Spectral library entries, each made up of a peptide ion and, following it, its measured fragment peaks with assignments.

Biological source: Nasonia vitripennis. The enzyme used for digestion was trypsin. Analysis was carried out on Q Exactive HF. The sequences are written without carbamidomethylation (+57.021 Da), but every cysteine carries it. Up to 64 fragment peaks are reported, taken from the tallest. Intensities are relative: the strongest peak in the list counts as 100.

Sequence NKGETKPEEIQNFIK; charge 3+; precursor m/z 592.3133
1. pic 129.1022 intensité 100 y1-H2O
2. pic 130.0647 intensité 7
3. pic 130.0864 intensité 18 y1-NH3
4. pic 136.0759 intensité 16
5. pic 147.1126 intensité 32 y1
6. pic 159.0759 intensité 5
7. pic 159.0912 intensité 5
8. pic 173.1282 intensité 5
9. pic 175.1188 intensité 16
10. pic 183.1125 intensité 3
11. pic 184.1080 intensité 9
12. pic 185.1642 intensité 5
13. pic 186.1232 intensité 8
14. pic 187.0706 intensité 5
15. pic 187.1431 intensité 5
16. pic 198.1234 intensité 5
17. pic 199.1799 intensité 7
18. pic 201.1234 intensité 10
19. pic 209.0901 intensité 18
20. pic 212.1392 intensité 5
21. pic 215.1389 intensité 10
22. pic 226.1187 intensité 15 b2-NH3
23. pic 230.1136 intensité 4
24. pic 230.1488 intensité 11
25. pic 240.1334 intensité 5
26. pic 243.1417 intensité 6 b2
27. pic 244.1649 intensité 5
28. pic 245.0753 intensité 5
29. pic 260.1972 intensité 9 y2
30. pic 276.1631 intensité 6
31. pic 285.0081 intensité 5
32. pic 299.0600 intensité 3
33. pic 355.0693 intensité 24
34. pic 385.2174 intensité 5
35. pic 386.6709 intensité 5
36. pic 400.6670 intensité 4
37. pic 527.2402 intensité 8
38. pic 535.7667 intensité 9
39. pic 548.6286 intensité 4
40. pic 554.2930 intensité 5
41. pic 554.6313 intensité 6
42. pic 557.6305 intensité 13
43. pic 559.2977 intensité 13 y9²⁺
44. pic 580.6362 intensité 4
45. pic 581.2957 intensité 6
46. pic 583.2812 intensité 5
47. pic 586.6383 intensité 8 precursor-NH3³⁺
48. pic 649.3620 intensité 6 y5
49. pic 650.3137 intensité 6
50. pic 673.8604 intensité 6 y11²⁺
51. pic 735.3671 intensité 5
52. pic 758.3873 intensité 5 b13²⁺
53. pic 762.4437 intensité 5 y6
54. pic 766.8987 intensité 28 y13²⁺
55. pic 781.3941 intensité 6
56. pic 800.3303 intensité 8
57. pic 812.4718 intensité 9
58. pic 845.4464 intensité 3
59. pic 861.4469 intensité 12
60. pic 862.4384 intensité 6
61. pic 891.4918 intensité 10 y7
62. pic 906.4041 intensité 6
63. pic 974.4994 intensité 5
64. pic 1117.5887 intensité 29 y9
Confidence: 0.99